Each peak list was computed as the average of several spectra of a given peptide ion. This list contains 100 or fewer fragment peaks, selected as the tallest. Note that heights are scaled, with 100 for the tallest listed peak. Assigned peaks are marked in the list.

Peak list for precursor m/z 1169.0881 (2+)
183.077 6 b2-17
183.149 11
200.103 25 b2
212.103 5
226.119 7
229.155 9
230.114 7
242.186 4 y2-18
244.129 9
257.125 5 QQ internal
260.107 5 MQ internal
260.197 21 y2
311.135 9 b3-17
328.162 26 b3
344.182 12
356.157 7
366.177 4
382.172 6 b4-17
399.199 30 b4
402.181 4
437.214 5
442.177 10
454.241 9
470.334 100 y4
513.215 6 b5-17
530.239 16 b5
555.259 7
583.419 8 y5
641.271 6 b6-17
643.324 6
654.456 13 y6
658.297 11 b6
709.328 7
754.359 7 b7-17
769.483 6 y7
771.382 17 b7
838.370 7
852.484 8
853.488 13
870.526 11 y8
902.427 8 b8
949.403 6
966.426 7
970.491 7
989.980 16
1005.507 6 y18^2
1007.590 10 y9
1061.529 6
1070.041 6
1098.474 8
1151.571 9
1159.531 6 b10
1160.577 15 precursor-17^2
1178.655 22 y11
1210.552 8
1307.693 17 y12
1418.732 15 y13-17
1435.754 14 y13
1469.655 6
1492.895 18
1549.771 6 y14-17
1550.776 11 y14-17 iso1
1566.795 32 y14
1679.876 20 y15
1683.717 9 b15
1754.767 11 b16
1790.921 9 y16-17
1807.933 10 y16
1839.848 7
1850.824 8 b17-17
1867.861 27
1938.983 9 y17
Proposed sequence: AQQAMQLMQEGNHTDALPLLK (very strong)
Mods: none
Molecular formula: C99H165N29O32S2
Monoisotopic mass: 2336.1617 Da
Intensity explained: 67%
Order not shown by the fragments: A1-Q2, G11-N12, P18-L19, L20-K21

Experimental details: The origin of the sample is Escherichia coli. The method of fragmentation was HCD.